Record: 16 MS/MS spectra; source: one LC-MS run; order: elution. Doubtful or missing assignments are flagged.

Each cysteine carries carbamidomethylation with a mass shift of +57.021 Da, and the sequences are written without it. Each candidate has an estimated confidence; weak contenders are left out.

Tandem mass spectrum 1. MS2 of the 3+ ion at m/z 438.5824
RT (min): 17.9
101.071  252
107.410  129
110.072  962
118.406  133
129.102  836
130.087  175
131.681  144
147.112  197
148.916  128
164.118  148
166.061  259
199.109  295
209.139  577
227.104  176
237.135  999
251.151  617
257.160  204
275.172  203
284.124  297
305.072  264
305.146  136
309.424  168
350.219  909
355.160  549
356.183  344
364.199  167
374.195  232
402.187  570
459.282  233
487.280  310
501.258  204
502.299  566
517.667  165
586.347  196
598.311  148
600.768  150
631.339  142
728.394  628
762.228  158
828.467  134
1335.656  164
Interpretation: IHVHVPEGAVQK
Match probability: 99%
Formula: C59H96N18O16
Error: +0.2 ppm
Cleavages seen: 8 of 11
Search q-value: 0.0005
Explained peaks:
101.071  252 = imm(Q)
107.410  129 = ?
110.072  962 = imm(H)
118.406  133 = ?
129.102  836 = y1-H2O
130.087  175 = y1-NH3
131.681  144 = ?
147.112  197 = y1
148.916  128 = ?
164.118  148 = ?
166.061  259 = ?
199.109  295 = ?
209.139  577 = ?
227.104  176 = ?
237.135  999 = ?
251.151  617 = b2
257.160  204 = y2-H2O
275.172  203 = y2
284.124  297 = internal PEG
305.072  264 = ?
305.146  136 = ?
309.424  168 = ?
350.219  909 = b3
355.160  549 = internal PEGA
356.183  344 = ?
364.199  167 = ?
374.195  232 = internal HVH
402.187  570 = ?
459.282  233 = a4
487.280  310 = b4
501.258  204 = ?
502.299  566 = y5
517.667  165 = ?
586.347  196 = b5
598.311  148 = ?
600.768  150 = ?
631.339  142 = y6
728.394  628 = y7
762.228  158 = ?
828.467  134 = ?
1335.656  164 = ?

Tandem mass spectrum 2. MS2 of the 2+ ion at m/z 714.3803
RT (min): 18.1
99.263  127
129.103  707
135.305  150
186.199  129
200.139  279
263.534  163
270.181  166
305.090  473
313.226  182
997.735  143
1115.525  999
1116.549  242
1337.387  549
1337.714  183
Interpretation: AKIPSEEEAGQIR
Match probability: 60%
Other contenders: something unlisted (40%)
Explained peaks:
99.263  127 = ?
129.103  707 = ?
135.305  150 = ?
186.199  129 = ?
200.139  279 = b2
263.534  163 = ?
270.181  166 = ?
305.090  473 = ?
313.226  182 = b3
997.735  143 = ?
1115.525  999 = y10
1116.549  242 = ?
1337.387  549 = ?
1337.714  183 = ?

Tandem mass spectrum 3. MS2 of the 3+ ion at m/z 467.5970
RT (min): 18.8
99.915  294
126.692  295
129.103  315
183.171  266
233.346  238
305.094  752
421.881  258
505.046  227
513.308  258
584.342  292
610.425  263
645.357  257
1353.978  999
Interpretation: KAEALAATAQAEVK
Match probability: 60%
Other contenders: something unlisted (40%)
Explained peaks:
99.915  294 = ?
126.692  295 = ?
129.103  315 = y1-H2O
183.171  266 = ?
233.346  238 = ?
305.094  752 = ?
421.881  258 = ?
505.046  227 = ?
513.308  258 = b5
584.342  292 = b6
610.425  263 = ?
645.357  257 = y6
1353.978  999 = ?

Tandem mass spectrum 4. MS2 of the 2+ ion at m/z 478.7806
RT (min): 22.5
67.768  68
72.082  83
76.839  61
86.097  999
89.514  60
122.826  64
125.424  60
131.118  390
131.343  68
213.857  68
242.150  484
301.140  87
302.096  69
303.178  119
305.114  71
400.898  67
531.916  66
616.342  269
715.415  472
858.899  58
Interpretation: LQVALEQR
Match probability: 90%
Formula: C41H73N13O13
Error: +1.6 ppm
Cleavages seen: 3 of 7
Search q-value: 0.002
Explained peaks:
67.768  68 = ?
72.082  83 = imm(V)
76.839  61 = ?
86.097  999 = imm(L/I)
89.514  60 = ?
122.826  64 = ?
125.424  60 = ?
131.118  390 = ?
131.343  68 = ?
213.857  68 = ?
242.150  484 = b2
301.140  87 = ?
302.096  69 = ?
303.178  119 = y2
305.114  71 = ?
400.898  67 = ?
531.916  66 = ?
616.342  269 = y5
715.415  472 = y6
858.899  58 = ?

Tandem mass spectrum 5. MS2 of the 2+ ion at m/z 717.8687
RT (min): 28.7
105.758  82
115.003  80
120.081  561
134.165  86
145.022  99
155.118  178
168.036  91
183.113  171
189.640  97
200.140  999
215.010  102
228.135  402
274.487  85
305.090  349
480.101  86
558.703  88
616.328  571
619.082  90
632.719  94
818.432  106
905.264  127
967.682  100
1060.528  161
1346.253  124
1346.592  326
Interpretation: NLFGNATTPAAETK
Match probability: 90%
Formula: C62H99N17O22
Error: +5.4 ppm
Cleavages seen: 4 of 13
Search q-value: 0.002
Explained peaks:
105.758  82 = ?
115.003  80 = ?
120.081  561 = imm(F)
134.165  86 = ?
145.022  99 = ?
155.118  178 = ?
168.036  91 = ?
183.113  171 = ?
189.640  97 = ?
200.140  999 = a2
215.010  102 = ?
228.135  402 = b2
274.487  85 = ?
305.090  349 = ?
480.101  86 = ?
558.703  88 = ?
616.328  571 = y6
619.082  90 = ?
632.719  94 = ?
818.432  106 = y8
905.264  127 = ?
967.682  100 = ?
1060.528  161 = y11
1346.253  124 = ?
1346.592  326 = ?

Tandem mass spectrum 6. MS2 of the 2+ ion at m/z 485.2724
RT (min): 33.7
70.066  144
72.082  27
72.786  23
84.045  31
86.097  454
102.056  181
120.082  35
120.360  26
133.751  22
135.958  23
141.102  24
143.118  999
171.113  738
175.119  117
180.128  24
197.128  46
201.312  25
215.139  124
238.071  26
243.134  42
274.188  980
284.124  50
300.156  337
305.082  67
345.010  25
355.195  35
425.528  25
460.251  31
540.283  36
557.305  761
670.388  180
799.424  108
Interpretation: GLELPADVR
Match probability: 99%
Formula: C42H72N12O14
Error: +1.2 ppm
Cleavages seen: 6 of 8
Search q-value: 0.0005
Explained peaks:
70.066  144 = imm(P)
72.082  27 = imm(V)
72.786  23 = ?
84.045  31 = imm(E-H2O)
86.097  454 = imm(L/I)
102.056  181 = imm(E)
120.082  35 = ?
120.360  26 = ?
133.751  22 = ?
135.958  23 = ?
141.102  24 = ?
143.118  999 = a2
171.113  738 = b2
175.119  117 = y1
180.128  24 = ?
197.128  46 = ?
201.312  25 = ?
215.139  124 = internal LE-CO
238.071  26 = ?
243.134  42 = internal LE
274.188  980 = y2
284.124  50 = internal PAD
300.156  337 = b3
305.082  67 = ?
345.010  25 = ?
355.195  35 = ?
425.528  25 = ?
460.251  31 = y4
540.283  36 = y5-NH3
557.305  761 = y5
670.388  180 = y6
799.424  108 = y7

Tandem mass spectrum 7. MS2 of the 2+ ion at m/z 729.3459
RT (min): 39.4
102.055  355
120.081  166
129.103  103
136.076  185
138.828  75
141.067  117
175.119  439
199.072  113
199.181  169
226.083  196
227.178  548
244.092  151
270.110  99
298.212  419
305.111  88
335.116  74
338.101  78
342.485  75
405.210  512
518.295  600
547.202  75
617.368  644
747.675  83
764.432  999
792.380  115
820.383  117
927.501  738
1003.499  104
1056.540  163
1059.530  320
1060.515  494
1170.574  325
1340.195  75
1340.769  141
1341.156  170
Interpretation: ASENEYFVITER
Match probability: 99%
Formula: C64H96N16O23
Error: -4.2 ppm
Cleavages seen: 8 of 11
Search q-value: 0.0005
Explained peaks:
102.055  355 = imm(E)
120.081  166 = imm(F)
129.103  103 = ?
136.076  185 = imm(Y)
138.828  75 = ?
141.067  117 = b2-H2O
175.119  439 = y1
199.072  113 = ?
199.181  169 = ?
226.083  196 = internal EN-H2O
227.178  548 = ?
244.092  151 = internal EN
270.110  99 = b3-H2O
298.212  419 = ?
305.111  88 = ?
335.116  74 = ?
338.101  78 = ?
342.485  75 = ?
405.210  512 = y3
518.295  600 = y4
547.202  75 = ?
617.368  644 = y5
747.675  83 = ?
764.432  999 = y6
792.380  115 = ?
820.383  117 = ?
927.501  738 = y7
1003.499  104 = ?
1056.540  163 = y8
1059.530  320 = ?
1060.515  494 = ?
1170.574  325 = y9
1340.195  75 = ?
1340.769  141 = ?
1341.156  170 = ?

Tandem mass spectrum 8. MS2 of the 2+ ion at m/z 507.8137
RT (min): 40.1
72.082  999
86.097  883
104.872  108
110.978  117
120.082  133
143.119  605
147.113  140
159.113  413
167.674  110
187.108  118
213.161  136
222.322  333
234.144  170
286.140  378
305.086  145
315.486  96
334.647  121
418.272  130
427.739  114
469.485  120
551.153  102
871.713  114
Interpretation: VADVVLALSK
Match probability: 90%
Formula: C46H83N11O14
Error: +0.7 ppm
Cleavages seen: 4 of 9
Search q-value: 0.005
Explained peaks:
72.082  999 = imm(V)
86.097  883 = imm(L/I)
104.872  108 = ?
110.978  117 = ?
120.082  133 = ?
143.119  605 = a2
147.113  140 = y1
159.113  413 = ?
167.674  110 = ?
187.108  118 = ?
213.161  136 = internal VL
222.322  333 = ?
234.144  170 = y2
286.140  378 = b3
305.086  145 = ?
315.486  96 = ?
334.647  121 = ?
418.272  130 = y4
427.739  114 = ?
469.485  120 = ?
551.153  102 = ?
871.713  114 = ?

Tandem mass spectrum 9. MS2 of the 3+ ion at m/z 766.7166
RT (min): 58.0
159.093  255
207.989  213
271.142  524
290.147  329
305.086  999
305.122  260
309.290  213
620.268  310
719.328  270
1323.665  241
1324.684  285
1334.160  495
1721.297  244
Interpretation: GVNWVAFHPTM(ox)PLIVSAGDDR
Match probability: 60%
Other contenders: something unlisted (40%)
Explained peaks:
159.093  255 = imm(W)
207.989  213 = ?
271.142  524 = b3
290.147  329 = y2
305.086  999 = ?
305.122  260 = ?
309.290  213 = ?
620.268  310 = y6
719.328  270 = y7
1323.665  241 = ?
1324.684  285 = ?
1334.160  495 = ?
1721.297  244 = ?

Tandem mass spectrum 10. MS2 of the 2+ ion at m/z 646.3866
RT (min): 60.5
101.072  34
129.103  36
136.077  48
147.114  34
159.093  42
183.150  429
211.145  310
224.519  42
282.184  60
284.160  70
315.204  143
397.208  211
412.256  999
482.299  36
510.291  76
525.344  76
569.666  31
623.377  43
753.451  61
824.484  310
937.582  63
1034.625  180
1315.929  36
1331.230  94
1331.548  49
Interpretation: SGIPLADILPPAK
Match probability: 99%
Formula: C60H102N14O17
Error: +3.0 ppm
Cleavages seen: 8 of 12
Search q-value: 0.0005
Explained peaks:
101.072  34 = ?
129.103  36 = y1-H2O
136.077  48 = ?
147.114  34 = y1
159.093  42 = ?
183.150  429 = internal IP-CO
211.145  310 = internal IP
224.519  42 = ?
282.184  60 = internal PLA
284.160  70 = ?
315.204  143 = y3
397.208  211 = internal PLAD
412.256  999 = y4
482.299  36 = ?
510.291  76 = internal PLADI
525.344  76 = y5
569.666  31 = ?
623.377  43 = internal PLADIL
753.451  61 = y7
824.484  310 = y8
937.582  63 = y9
1034.625  180 = y10
1315.929  36 = ?
1331.230  94 = ?
1331.548  49 = ?

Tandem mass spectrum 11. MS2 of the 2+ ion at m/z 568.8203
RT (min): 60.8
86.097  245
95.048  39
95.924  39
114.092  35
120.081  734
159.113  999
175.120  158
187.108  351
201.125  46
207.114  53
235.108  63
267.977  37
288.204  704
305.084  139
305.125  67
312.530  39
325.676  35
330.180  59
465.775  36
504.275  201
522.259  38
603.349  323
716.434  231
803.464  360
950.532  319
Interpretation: SVFSLVTDLR
Match probability: 99%
Formula: C51H85N13O16
Error: +2.0 ppm
Cleavages seen: 7 of 9
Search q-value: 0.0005
Explained peaks:
86.097  245 = imm(L/I)
95.048  39 = ?
95.924  39 = ?
114.092  35 = ?
120.081  734 = imm(F)
159.113  999 = a2
175.120  158 = y1
187.108  351 = b2
201.125  46 = internal SL
207.114  53 = internal FS-CO
235.108  63 = internal FS
267.977  37 = ?
288.204  704 = y2
305.084  139 = ?
305.125  67 = ?
312.530  39 = ?
325.676  35 = ?
330.180  59 = ?
465.775  36 = ?
504.275  201 = y4
522.259  38 = ?
603.349  323 = y5
716.434  231 = y6
803.464  360 = y7
950.532  319 = y8

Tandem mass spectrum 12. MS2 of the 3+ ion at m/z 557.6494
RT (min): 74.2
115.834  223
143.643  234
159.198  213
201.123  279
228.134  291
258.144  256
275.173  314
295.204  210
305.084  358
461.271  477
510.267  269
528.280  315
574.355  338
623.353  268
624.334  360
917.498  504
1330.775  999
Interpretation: QATINILDDLISVQK
Match probability: 90%
Formula: C73H127N19O25
Error: +0.8 ppm
Cleavages seen: 5 of 14
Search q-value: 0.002
Explained peaks:
115.834  223 = ?
143.643  234 = ?
159.198  213 = ?
201.123  279 = internal IS
228.134  291 = internal IN
258.144  256 = y2-NH3
275.173  314 = y2
295.204  210 = ?
305.084  358 = ?
461.271  477 = y4
510.267  269 = b5-H2O
528.280  315 = b5
574.355  338 = y5
623.353  268 = b6-H2O
624.334  360 = b6-NH3
917.498  504 = y8
1330.775  999 = ?

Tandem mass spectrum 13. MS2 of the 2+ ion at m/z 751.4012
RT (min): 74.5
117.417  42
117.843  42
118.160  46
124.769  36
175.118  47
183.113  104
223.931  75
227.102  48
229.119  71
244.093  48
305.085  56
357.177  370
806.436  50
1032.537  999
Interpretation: LDQLPELEEFLR
Match probability: 90%
Formula: C68H108N16O22
Error: +3.6 ppm
Cleavages seen: 5 of 11
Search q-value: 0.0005
Explained peaks:
117.417  42 = ?
117.843  42 = ?
118.160  46 = ?
124.769  36 = ?
175.118  47 = y1
183.113  104 = ?
223.931  75 = ?
227.102  48 = internal PE
229.119  71 = b2
244.093  48 = internal DQ
305.085  56 = ?
357.177  370 = b3
806.436  50 = y6
1032.537  999 = y8

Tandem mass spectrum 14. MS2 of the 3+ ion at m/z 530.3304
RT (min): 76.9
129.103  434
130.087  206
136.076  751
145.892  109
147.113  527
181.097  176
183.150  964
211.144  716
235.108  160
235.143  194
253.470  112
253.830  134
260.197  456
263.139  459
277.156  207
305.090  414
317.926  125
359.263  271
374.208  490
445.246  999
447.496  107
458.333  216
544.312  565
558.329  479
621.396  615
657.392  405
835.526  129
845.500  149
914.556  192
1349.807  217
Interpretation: LPIYAVPTIYVVLK
Match probability: 99%
Formula: C80H129N15O18
Error: +3.4 ppm
Cleavages seen: 9 of 13
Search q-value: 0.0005
Explained peaks:
129.103  434 = y1-H2O
130.087  206 = y1-NH3
136.076  751 = imm(Y)
145.892  109 = ?
147.113  527 = y1
181.097  176 = ?
183.150  964 = a2
211.144  716 = b2
235.108  160 = internal YA
235.143  194 = internal YV-CO
253.470  112 = ?
253.830  134 = ?
260.197  456 = y2
263.139  459 = internal YV
277.156  207 = internal IY
305.090  414 = ?
317.926  125 = ?
359.263  271 = y3
374.208  490 = internal PIY
445.246  999 = internal PIYA
447.496  107 = ?
458.333  216 = y4
544.312  565 = internal PIYAV
558.329  479 = b5
621.396  615 = y5
657.392  405 = b6
835.526  129 = y7
845.500  149 = ?
914.556  192 = ?
1349.807  217 = ?

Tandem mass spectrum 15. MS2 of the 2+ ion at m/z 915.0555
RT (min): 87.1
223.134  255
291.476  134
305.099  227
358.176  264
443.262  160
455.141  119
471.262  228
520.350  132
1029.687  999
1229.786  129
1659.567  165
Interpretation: (pyro)-QVFIESLPPVLILHLK
Match probability: 90%
Formula: C90H145N19O21
Error: +5.6 ppm
Cleavages seen: 4 of 15
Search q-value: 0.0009
Explained peaks:
223.134  255 = ?
291.476  134 = ?
305.099  227 = ?
358.176  264 = b3
443.262  160 = a4
455.141  119 = ?
471.262  228 = b4
520.350  132 = internal PPVLI
1029.687  999 = y9
1229.786  129 = y11
1659.567  165 = ?

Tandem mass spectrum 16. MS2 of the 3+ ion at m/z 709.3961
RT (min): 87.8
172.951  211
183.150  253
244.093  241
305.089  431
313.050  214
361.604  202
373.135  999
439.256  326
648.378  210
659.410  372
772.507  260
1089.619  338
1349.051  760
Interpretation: DQEIPLVEIDTTLAGTLGLK
Match probability: 90%
Formula: C94H160N22O33
Error: +6.9 ppm
Cleavages seen: 4 of 19
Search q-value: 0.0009
Explained peaks:
172.951  211 = ?
183.150  253 = ?
244.093  241 = b2
305.089  431 = ?
313.050  214 = ?
361.604  202 = ?
373.135  999 = b3
439.256  326 = internal PLVE
648.378  210 = ?
659.410  372 = y7
772.507  260 = ?
1089.619  338 = y11
1349.051  760 = ?

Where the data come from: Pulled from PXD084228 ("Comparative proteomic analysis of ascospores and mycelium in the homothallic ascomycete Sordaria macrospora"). In terms of species, the sample is from Sordaria macrospora. Recorded for this sample: genotype: wild type; medium: SWG medium. Proteins were cut into peptides with trypsin. Instrument = Q Exactive HF; fragmentation = HCD.